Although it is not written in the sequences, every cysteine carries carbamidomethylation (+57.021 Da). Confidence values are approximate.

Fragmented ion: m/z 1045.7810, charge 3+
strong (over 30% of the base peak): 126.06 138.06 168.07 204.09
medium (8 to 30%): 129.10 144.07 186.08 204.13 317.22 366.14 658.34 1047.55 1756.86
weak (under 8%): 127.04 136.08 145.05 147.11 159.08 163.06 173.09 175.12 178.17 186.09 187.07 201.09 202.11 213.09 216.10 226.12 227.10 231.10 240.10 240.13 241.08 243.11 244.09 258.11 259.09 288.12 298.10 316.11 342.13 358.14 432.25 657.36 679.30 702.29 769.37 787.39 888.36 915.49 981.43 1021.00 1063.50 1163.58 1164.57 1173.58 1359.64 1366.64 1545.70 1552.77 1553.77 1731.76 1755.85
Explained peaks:
- 147.11: y1 +K
- 204.13: y2 +G
- 317.22: y3 +L
- 432.25: y4 +N(deam)
- 658.34: y6 +PE
- 787.39: y7 +E
- 915.49: y8 +K
- 1173.58: y10 +EE
- 1359.64: y12 +GE
- 1545.70: y14 +GE
- 1731.76: y16 +GE
- 981.43: y18++ +TE
- 243.11: b3 +GGQ
- 358.14: b4 +D
- 129.10: y1-H2O
- 769.37: y7-H2O
Sequence: GGQDDDDAETGLTEGEGEGEEEKEPEN(deam)LGK, good
PTMs: deamidation on N27; Precursor error: +12.9 ppm; Order not shown by the fragments: G1-Q3, D5-L12, T13-E14, G15-E16, G17-E18, G19-E20, P25-E26

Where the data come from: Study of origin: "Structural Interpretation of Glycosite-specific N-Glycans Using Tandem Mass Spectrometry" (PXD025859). The sample: organism: Mus musculus; material: brain; treatment: sialidase. The peptides result from digestion with trypsin. Instrument: Orbitrap Fusion Lumos (fragmentation by HCD).